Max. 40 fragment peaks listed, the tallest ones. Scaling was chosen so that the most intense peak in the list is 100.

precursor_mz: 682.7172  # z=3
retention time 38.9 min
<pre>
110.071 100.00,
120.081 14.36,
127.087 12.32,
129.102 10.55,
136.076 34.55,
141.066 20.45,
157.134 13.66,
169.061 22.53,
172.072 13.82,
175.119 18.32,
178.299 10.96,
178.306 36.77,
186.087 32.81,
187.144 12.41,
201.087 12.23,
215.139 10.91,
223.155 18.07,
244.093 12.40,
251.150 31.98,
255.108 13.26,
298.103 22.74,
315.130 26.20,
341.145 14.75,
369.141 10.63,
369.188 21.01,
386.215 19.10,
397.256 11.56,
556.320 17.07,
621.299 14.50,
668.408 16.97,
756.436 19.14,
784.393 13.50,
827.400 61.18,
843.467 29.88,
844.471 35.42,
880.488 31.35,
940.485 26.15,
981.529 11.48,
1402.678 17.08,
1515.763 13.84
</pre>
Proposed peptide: RPK(+43.01)EGTDLLLPDTGLHLK (35%)
Annotation:
110.071  H immonium
827.400  b7+
880.488  y8+
940.485  b8+
668.408  y6+
621.299  internal-PDTGLH
397.256  y3+
129.102  y1-H2O+

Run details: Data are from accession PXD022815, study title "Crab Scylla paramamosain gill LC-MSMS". Taxonomy: Scylla paramamosain. Digestion was done with trypsin. The instrument in this experiment was Orbitrap Fusion Lumos; ions were fragmented by HCD.